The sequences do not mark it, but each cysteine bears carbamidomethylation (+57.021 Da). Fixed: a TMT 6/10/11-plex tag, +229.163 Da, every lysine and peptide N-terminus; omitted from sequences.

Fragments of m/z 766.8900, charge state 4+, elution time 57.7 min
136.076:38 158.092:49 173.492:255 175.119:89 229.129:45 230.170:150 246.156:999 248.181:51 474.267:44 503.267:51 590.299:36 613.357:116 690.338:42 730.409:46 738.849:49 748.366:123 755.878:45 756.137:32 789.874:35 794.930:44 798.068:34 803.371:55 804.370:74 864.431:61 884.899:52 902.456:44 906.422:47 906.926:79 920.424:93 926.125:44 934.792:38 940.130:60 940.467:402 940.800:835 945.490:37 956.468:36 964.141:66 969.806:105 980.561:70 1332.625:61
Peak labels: 246.16 y2 | 940.80 b22³⁺ M+1 | 940.47 b22³⁺ | 230.17 cleaved tag | 748.37 b6 | 613.36 y9²⁺ | 920.42 b15²⁺ | 175.12 y1 | 964.14 b23³⁺ | 864.43 b20³⁺ | 803.37 b13²⁺ | 884.90 b14²⁺ | 503.27 b3 | 158.09 y1-NH3 | 738.85 b12²⁺ | 730.41 y11²⁺ | 229.13 y2-NH3 | 474.27 y4 | 794.93 y12²⁺ | 136.08 Imm-Y | 590.30 b4
Call: GSESTGPVTCRDEYAPPKAELDAR, probability 0.90
Calculated mass: 3063.5337 Da; Mass error: -0.9 ppm; Matched intensity: 74%; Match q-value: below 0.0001; Stretches of unproven order: G1-E3, T5-G6, P7-D12, P16-E20, L21-D22

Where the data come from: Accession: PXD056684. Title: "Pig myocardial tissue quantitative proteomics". Taxonomy: Sus scrofa domesticus. The sample: strain: Large White; material: myocardial tissue. Proteins were cut into peptides with trypsin. Instrument used: Orbitrap Fusion. Fragmentation used: HCD.